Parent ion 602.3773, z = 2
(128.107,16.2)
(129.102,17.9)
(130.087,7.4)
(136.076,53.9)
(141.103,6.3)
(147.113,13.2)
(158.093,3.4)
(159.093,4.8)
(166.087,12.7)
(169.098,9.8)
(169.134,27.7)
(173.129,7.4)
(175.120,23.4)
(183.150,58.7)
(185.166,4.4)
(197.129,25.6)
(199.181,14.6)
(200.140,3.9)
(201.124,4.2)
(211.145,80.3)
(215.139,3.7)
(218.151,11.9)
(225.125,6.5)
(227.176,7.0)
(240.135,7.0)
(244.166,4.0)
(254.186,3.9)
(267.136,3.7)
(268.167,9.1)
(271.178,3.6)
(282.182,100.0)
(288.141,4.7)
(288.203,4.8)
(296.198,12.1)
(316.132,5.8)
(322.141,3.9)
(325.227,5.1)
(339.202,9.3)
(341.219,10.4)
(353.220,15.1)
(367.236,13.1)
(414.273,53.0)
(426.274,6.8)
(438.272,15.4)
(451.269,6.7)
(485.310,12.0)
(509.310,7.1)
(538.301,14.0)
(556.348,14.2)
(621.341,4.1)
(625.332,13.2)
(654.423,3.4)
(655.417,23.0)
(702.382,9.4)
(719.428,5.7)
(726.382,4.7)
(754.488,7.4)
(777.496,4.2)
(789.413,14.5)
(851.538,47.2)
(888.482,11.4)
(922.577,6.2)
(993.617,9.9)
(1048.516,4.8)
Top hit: (+26.02)-LAAAPVVAAPVAK [0.85]
Modifications: an acetaldehyde adduct on the N-terminus | Mass error: +1.1 ppm | Intensity explained: 69% | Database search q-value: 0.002 | From protein: Putative cuticle protein (BmorCPR70, C0H6R2) | Organism: Bombyx mori | Order not fixed by the main ion series: L1-A2, P10-V11
Peak annotations: 129.102 -> y1-18, 130.087 -> y1-17, 141.103 -> internal AP-28, 147.113 -> y1, 169.098 -> internal AP, 169.134 -> internal PV-28, 183.150 -> a2, 197.129 -> internal PV, 200.140 -> y2-18, 201.124 -> y2-17, 211.145 -> b2, 218.151 -> y2, 240.135 -> internal AAP, 254.186 -> a3, 268.167 -> internal APV, 282.182 -> b3, 296.198 -> internal PVV, 325.227 -> a4, 339.202 -> internal AAPV, 341.219 -> internal VVAA, 353.220 -> b4, 367.236 -> internal APVV, 414.273 -> y4, 426.274 -> y9^2, 438.272 -> internal PVVAA, 485.310 -> y5, 556.348 -> y6, 655.417 -> y7, 754.488 -> y8, 851.538 -> y9, 922.577 -> y10, 993.617 -> y11

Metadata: The sample comes from Bombyx mori. Conditions of this sample: material: whole animal; time: pupa, day 3 post-pupation; stage: pupa. The digest was prepared with trypsin. MS/MS on Orbitrap Exploris 480, fragmentation by HCD.